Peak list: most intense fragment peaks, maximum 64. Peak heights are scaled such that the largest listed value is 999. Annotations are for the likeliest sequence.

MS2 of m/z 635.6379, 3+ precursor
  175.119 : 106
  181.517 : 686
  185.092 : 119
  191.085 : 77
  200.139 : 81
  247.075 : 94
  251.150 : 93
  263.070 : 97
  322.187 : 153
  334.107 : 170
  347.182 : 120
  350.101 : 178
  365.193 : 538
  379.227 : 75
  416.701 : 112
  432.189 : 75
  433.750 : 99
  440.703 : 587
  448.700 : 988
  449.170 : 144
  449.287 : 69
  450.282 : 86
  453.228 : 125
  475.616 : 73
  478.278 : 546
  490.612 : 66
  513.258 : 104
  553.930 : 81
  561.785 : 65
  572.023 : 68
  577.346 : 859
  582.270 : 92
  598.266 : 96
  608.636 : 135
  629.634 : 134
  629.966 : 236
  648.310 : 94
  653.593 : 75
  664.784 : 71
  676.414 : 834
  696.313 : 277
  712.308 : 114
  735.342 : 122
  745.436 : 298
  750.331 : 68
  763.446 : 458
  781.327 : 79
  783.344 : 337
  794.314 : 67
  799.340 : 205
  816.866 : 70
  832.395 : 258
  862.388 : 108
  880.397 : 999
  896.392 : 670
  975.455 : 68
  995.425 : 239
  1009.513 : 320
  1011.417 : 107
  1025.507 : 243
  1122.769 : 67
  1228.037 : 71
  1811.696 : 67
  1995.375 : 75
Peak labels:
| m/z | ion |
|---|---|
| 175.119 | y1 |
| 322.187 | y2 |
| 453.228 | y3 |
| 582.270 | y4 |
| 696.313 | y5 |
| 783.344 | y6 |
| 880.397 | y7 |
| 440.703 | y7^2 |
| 995.425 | y8 |
| 664.784 | y11^2 |
| 365.193 | b3 |
| 478.278 | b4 |
| 577.346 | b5 |
| 676.414 | b6 |
| 763.446 | b7 |
| 1025.507 | b9 |
| 513.258 | b9^2 |
| 561.785 | b10^2 |
| 862.388 | y7-H2O |
| 432.189 | y7-NH3^2 |
| 347.182 | b3-H2O |
| 745.436 | b7-H2O |
| 200.139 | a2 |
| 450.282 | a4 |
| 629.634 | p-H2O^3 |
| 629.966 | p-NH3^3 |
| 185.092 | internal-PS |
| 251.150 | internal-LH |
| 263.070 | internal-M(ox)D |
| 350.101 | internal-SM(ox)D |
| 449.170 | internal-VSM(ox)D |
| 449.287 | internal-HIVV |
Candidate: NLHIVVSM(ox)DPSNEMFR
How sure: near certain, 99%
Modified residues: oxidation on M8; Chemical formula: C81H129N23O26S2; Monoisotopic mass: 1903.8921 Da; Mass error: -0.1 ppm; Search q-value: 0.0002; Neutral mass: 1903.892 Da

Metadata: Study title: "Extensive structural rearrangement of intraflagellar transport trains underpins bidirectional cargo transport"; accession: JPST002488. Sample from Chlamydomonas reinhardtii. Sample details: strain: CC-4422 (dhc1b-3, mt+); genotype: dhc1b-3 temperature-sensitive dynein-2 heavy chain mutant; material: cilia; treatment: 34 °C for 10 hours, in situ DSSO cross-linking; medium: Tris-acetate-phosphate (TAP); extract: DSSO cross-linked peptides, size exclusion chromatography fraction; fraction: SEC C4. The proteins were cleaved with trypsin. Note that the instrument was Orbitrap Eclipse.